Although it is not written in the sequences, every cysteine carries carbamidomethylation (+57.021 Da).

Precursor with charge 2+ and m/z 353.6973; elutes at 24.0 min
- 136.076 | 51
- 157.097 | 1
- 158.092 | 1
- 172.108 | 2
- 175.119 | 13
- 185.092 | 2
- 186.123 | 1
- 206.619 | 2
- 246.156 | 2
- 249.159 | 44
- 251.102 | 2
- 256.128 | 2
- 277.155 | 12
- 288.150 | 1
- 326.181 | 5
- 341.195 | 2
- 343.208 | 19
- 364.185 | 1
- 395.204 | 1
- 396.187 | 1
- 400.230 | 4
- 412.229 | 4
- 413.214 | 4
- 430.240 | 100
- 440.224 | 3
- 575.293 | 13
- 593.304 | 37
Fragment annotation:
  175.119 y1
  246.156 y2
  343.208 y3
  430.240 y4
  593.304 y5
  277.155 b2
  364.185 b3
  158.092 y1-NH3
  326.181 y3-NH3
  412.229 y4-H2O
  413.214 y4-NH3
  206.619 y4-H2O^2
  575.293 y5-H2O
  288.150 y5-H2O^2
  249.159 a2
  157.097 int SP-CO
  185.092 int SP
  251.102 int YS
  256.128 int SPA
  136.076 Imm-Y
Candidate sequences:
* LYSPAR - confident, 99%
Elemental formula: C32H51N9O9 | Calculated mass: 705.3810 Da | Share of listed intensity explained: 96% | Cleavages seen: 5 of 5 | Protein match: DEP domain-containing protein 7 (DEPDC7, Q96QD5) | Residues: 150-155 | Observed mass: 705.380 Da | Order not fixed by the main ion series: none

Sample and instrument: The sample material stems from Homo sapiens. The enzyme used for digestion was trypsin. Fragmentation | HCD.